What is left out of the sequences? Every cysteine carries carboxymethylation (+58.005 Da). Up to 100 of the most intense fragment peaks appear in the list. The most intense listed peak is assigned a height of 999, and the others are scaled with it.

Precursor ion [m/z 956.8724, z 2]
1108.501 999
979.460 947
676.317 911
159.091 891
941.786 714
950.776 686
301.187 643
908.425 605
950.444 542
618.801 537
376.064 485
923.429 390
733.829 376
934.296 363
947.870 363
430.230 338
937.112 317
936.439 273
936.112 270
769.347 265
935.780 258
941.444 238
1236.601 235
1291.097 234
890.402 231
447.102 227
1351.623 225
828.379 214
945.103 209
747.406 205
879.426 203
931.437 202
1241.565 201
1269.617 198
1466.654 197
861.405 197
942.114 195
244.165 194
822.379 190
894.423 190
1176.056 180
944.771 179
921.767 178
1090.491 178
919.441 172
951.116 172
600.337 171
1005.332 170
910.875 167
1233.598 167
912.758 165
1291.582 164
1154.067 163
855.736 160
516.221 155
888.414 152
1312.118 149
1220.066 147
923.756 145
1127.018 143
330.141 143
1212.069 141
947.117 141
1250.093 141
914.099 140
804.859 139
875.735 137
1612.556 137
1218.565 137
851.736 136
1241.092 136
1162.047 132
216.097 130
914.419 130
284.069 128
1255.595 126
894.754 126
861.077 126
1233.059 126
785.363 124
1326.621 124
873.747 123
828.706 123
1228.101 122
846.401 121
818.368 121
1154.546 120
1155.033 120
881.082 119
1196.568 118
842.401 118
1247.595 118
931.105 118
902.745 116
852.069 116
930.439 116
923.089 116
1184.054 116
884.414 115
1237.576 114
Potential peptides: unassigned

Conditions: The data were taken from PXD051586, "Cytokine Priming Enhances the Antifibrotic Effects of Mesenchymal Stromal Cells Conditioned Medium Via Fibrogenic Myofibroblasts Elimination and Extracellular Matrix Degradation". Taxonomy: Homo sapiens. Conditions of this sample: strain: adipose-derived mesenchymal stromal cells; material: conditioned medium; treatment: none (resting); extract: proteins retained on 3 kDa filter. The digestion used trypsin. Acquired on Orbitrap Fusion.